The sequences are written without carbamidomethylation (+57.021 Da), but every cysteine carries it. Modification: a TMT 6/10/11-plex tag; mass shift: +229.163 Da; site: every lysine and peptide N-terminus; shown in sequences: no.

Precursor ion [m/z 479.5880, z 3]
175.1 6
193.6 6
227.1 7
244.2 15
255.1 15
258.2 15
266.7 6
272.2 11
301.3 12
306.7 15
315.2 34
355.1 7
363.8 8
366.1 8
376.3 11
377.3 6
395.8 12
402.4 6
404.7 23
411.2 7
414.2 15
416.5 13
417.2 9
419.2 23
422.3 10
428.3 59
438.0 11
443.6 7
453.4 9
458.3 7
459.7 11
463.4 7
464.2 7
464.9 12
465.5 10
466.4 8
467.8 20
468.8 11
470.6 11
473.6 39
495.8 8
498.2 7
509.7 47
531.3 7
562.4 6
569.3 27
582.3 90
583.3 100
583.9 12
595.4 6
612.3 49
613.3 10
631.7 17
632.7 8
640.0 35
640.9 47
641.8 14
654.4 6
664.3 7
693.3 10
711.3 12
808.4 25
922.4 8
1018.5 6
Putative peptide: RENPEYFPR
Match probability: 0.99
Mods: only the fixed ones | Calculated mass: 1435.7411 Da | Matched intensity: 57% | Bonds covered: 8 of 8 | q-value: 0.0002 | Protein's organism: Homo sapiens | Measured neutral mass: 1435.742 Da | Residues the ladder does not order: none
Peaks accounted for: 175.1 [y1], 272.2 [y2], 419.2 [y3], 582.3 [y4], 711.3 [y5], 808.4 [y6], 404.7 [y6^2+], 922.4 [y7], 193.6 [b1^2+], 258.2 [b2^2+], 315.2 [b3^2+], 363.8 [b4^2+], 428.3 [b5^2+], 1018.5 [b6], 509.7 [b6^2+], 583.3 [b7^2+], 631.7 [b8^2+], 255.1 [y2-NH3], 395.8 [y6-H2O^2+], 498.2 [b2-NH3], 612.3 [b3-NH3], 473.6 [precursor-H2O^3+], 613.3 [b3-NH3 isotope]

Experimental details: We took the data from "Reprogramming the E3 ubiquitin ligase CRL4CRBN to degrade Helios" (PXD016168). Sample species: Homo sapiens. Sample details: run type: fraction series; strain: Jurkat; material: cells; health: T-cell acute lymphoblastic leukemia cell line; time: 4 hours; tmt channels: vehicle (DMSO) x3, ALV1 1 µM, ALV2 1 µM; fraction: 5. Peptides were produced with trypsin as the protease. Fragmentation by CID; spectra measured on Orbitrap Fusion Lumos. MS2 resolution: low (0.5 m/z tolerance).